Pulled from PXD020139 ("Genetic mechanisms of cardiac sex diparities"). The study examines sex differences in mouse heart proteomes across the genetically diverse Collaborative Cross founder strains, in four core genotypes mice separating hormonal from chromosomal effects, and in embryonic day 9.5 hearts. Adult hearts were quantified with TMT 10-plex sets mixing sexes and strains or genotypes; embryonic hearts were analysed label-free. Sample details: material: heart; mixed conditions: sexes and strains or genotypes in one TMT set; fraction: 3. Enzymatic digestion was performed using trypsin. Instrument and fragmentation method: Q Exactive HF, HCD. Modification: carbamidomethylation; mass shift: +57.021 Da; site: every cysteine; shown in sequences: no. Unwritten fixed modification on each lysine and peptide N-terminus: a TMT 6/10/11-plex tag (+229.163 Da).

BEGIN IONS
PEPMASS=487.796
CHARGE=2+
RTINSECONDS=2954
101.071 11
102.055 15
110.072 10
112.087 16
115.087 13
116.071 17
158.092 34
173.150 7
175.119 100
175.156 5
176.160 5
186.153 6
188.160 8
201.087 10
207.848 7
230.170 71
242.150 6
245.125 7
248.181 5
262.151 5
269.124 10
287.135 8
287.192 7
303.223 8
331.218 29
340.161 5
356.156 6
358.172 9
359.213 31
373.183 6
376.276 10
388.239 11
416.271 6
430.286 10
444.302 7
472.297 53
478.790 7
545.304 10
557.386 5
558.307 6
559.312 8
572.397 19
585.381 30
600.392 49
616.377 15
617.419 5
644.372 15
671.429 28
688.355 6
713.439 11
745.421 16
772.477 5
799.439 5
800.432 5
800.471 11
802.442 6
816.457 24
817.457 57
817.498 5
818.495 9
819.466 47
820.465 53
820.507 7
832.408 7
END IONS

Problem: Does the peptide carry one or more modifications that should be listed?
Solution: The answer is no.

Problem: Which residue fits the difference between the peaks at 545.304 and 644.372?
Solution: The residue matching the gap of 99.068 is valine (V), residue mass 99.068.

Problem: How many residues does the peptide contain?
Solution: The peptide is 7 residues long.

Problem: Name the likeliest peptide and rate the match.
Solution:
1. TVGLAER, very likely

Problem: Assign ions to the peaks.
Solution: imm(E) at 102.06, imm(R-NH3) at 112.09, y1-NH3 at 158.09, y1 at 175.12, cleaved tag at 230.17, internal GLA at 242.15, y2-NH3 at 287.14, a1 at 303.22, b1 at 331.22, y3-NH3 at 358.17, b2 at 430.29, prec-H2O^2 at 478.79, y5 at 545.30, a4 at 572.40, b4 at 600.39, y6 at 644.37, b5 at 671.43, a6 at 772.48, b6 at 800.47

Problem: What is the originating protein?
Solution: Acyl-CoA dehydrogenase family member 11 (Acad11, Q80XL6), residues 638 to 644.

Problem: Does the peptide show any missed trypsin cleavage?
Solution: The peptide contains none.